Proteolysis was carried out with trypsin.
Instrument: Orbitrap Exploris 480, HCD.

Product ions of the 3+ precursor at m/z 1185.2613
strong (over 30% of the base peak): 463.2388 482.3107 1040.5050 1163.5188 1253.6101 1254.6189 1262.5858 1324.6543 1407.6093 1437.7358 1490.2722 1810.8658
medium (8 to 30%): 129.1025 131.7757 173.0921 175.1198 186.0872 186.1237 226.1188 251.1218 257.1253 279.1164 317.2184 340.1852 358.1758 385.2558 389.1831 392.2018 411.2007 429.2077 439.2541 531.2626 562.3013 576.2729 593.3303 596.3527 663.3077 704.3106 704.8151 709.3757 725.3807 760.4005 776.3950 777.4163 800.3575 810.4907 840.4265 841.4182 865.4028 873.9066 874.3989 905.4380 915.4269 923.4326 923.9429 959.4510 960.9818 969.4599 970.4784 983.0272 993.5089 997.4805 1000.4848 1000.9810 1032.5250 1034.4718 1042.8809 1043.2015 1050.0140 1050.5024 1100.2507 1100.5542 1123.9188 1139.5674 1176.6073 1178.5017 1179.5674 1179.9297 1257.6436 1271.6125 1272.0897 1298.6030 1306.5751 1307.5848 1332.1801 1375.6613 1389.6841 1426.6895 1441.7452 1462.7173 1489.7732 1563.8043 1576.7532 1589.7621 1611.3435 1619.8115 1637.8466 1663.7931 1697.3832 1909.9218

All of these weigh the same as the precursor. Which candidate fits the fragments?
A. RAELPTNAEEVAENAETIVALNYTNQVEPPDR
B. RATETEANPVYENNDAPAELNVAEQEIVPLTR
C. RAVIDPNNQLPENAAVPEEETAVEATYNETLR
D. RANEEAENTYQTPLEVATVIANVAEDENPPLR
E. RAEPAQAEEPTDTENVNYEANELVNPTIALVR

RANEEAENTYQTPLEVATVIANVAEDENPPLR, labeled D.

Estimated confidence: 90%
Interpreted peaks: 175.1198 [y_1]; 385.2558 [y_3]; 482.3107 [y_4]; 596.3527 [y_5]; 725.3807 [y_6]; 840.4265 [y_7]; 969.4599 [y_8]; 1040.5050 [y_9]; 1139.5674 [y_10]; 1253.6101 [y_11]; 1324.6543 [y_12]; 1437.7358 [y_13]; 1637.8466 [y_15]; 1663.7931 [y_30^2]; 800.3575 [b_7]; 1178.5017 [b_10]; 1306.5751 [b_11]; 1407.6093 [b_12]; 704.3106 [b_12^2]; 873.9066 [b_15^2]; 923.4326 [b_16^2]; 1257.6436 [b_23^2]; 760.4005 [y_14-17^2]; 1619.8115 [y_15-18]; 865.4028 [b_15-17^2]; 1000.4848 [b_18-18^2]; 1000.9810 [b_18-17^2]; 1050.0140 [b_19-18^2]; 1050.5024 [b_19-17^2]; 1576.7532 [b_29-17^2]; 1179.5674 [prec-17^3]; 340.1852 [internal PLE]; 439.2541 [internal PLEV]; 704.8151 [b_12^2 M+1]; 1254.6189 [y_11 M+1]; 1307.5848 [b_11 M+1]